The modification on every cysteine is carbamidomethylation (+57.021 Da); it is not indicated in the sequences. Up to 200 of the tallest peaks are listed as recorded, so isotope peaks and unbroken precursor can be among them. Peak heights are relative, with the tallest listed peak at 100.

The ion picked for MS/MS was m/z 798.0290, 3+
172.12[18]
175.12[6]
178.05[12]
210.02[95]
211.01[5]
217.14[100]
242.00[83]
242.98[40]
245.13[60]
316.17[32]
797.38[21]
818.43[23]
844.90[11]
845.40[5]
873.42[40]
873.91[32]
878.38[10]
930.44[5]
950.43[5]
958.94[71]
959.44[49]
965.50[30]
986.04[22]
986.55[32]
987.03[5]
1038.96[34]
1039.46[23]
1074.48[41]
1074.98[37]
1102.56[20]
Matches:
* MLACGNGGSAGDAQHFSSELLNR - 90%
Mods: only the fixed ones | Chemical formula: C97H154N32O35S2 | Intensity explained: 61% | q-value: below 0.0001 | Organism: Pseudomonas putida | Order not fixed by the main ion series: M1-L2, G8-Q14, S17-N22
Marked peaks: 175.12 -> y1, 217.14 -> a2, 245.13 -> b2, 316.17 -> b3, 818.43 -> y7, 844.90 -> y16(2+), 845.40 -> y16(2+) 13C, 873.42 -> y17(2+), 930.44 -> y18(2+), 950.43 -> y19-17(2+), 958.94 -> y19(2+), 959.44 -> y19(2+) 13C, 965.50 -> y8, 1038.96 -> y20(2+), 1039.46 -> y20(2+) 13C, 1074.48 -> y21(2+), 1074.98 -> y21(2+) 13C, 1102.56 -> y9

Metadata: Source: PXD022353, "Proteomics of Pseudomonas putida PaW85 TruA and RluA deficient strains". The sample was obtained from Pseudomonas putida KT2440. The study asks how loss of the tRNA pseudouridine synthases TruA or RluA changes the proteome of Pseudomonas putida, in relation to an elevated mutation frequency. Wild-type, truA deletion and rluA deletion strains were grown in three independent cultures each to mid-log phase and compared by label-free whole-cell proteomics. Sample details: strain: PaW85 (KT2440 isogenic); material: whole cells; genotype: truA deletion; medium: M9 glucose + casamino acids; time: mid-log phase. Proteolytic enzyme: trypsin. The experiment used LTQ Orbitrap XL as its mass spectrometer.